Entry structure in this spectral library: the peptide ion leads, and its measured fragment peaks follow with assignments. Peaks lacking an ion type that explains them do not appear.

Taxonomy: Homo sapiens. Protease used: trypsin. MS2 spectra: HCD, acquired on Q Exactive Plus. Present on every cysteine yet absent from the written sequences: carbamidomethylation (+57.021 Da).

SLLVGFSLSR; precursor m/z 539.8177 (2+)
120.081	43	immonium F
158.092	4	y1-NH3+
173.128	84	a2+
175.119	35	y1+
185.165	21	internal LV-CO
199.180	6	internal LL-CO
201.123	82	b2+
213.159	7	internal LV
227.175	5	internal LL
245.125	6	y2-NH3+
274.119	5	internal GFS-H2O
292.130	4	internal GFS
314.206	29	b3+
462.265	10	y4+
609.340	10	y5+
648.344	4	y6-H2O+
666.356	100	y6+
747.414	4	y7-H2O+
765.424	66	y7+
878.510	32	y8+
Estimated confidence: 99%

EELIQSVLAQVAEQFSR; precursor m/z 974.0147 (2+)
120.081	47	immonium F
175.118	31	y1+
227.176	30	internal LI
242.148	29	internal IQ
243.132	21	internal EL
259.092	61	b2+
354.166	42	b3-H2O+
372.176	100	b3+
537.279	41	y4+
666.320	27	y5+
737.358	78	y6+
964.474	44	y8+
1035.509	87	y9+
1148.607	96	y10+
1247.676	42	y11+
1334.683	71	y12+
1462.747	74	y13+
Estimated confidence: 99%

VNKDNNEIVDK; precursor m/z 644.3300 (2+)
102.055	10	immonium E
129.102	100	y1-H2O+
130.086	25	y1-NH3+
147.113	43	y1+
186.123	8	a2+
197.091	9	b2-NH3+
244.129	7	y2-H2O+
262.139	49	y2+
361.208	17	y3+
474.292	14	y4+
537.778	18	y9++
586.276	10	y10-NH3++
594.803	8	y10++
814.375	7	b7+
831.413	11	y7+
946.445	33	y8+
1074.534	15	y9+
Estimated confidence: 99%

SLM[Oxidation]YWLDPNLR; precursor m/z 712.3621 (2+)
104.053	10	immonium M
136.076	32	immonium Y
158.092	8	y1-NH3+
159.091	26	immonium W
173.129	25	a2+
175.119	35	y1+
183.113	7	b2-H2O+
201.123	23	b2+
284.160	8	b3-CH4SO+
288.204	7	y2+
348.159	15	b3+
497.185	7	internal M[Oxidation]YW
499.298	100	y4+
614.325	13	y5+
727.410	15	y6+
913.493	27	y7+
1076.560	20	y8+
Estimated confidence: 90%

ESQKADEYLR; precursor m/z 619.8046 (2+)
101.071	43	immonium Q
102.055	19	a1+
112.087	11	immonium R-NH3
136.076	17	immonium Y
158.091	11	y1-NH3+
175.119	79	y1+
189.087	22	a2+
199.072	11	b2-H2O+
217.082	19	b2+
288.203	10	y2+
327.131	11	b3-H2O+
447.734	13	y7++
451.266	18	y3+
502.760	11	y8-H2O++
503.257	23	y8-NH3++
580.313	33	y4+
610.797	25	parent-H2O++
695.335	43	y5+
766.373	100	y6+
894.470	46	y7+
Estimated confidence: 99%

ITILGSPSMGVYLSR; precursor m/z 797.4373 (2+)
136.076	14	immonium Y
171.112	6	internal LG
175.119	15	y1+
187.144	35	a2+
197.128	33	b2-H2O+
199.180	16	internal IL-CO
215.139	44	b2+
227.175	11	internal IL
262.150	11	y2+
310.212	64	b3-H2O+
328.223	14	b3+
505.260	8	y9++
538.297	9	y4+
539.772	5	y10-H2O++
694.388	13	y6+
825.428	8	y7+
912.465	8	y8+
1009.513	86	y9+
1096.544	26	y10+
1135.553	10	y11-H2O+
1153.566	100	y11+
1266.650	34	y12+
1379.732	8	y13+
Estimated confidence: 99%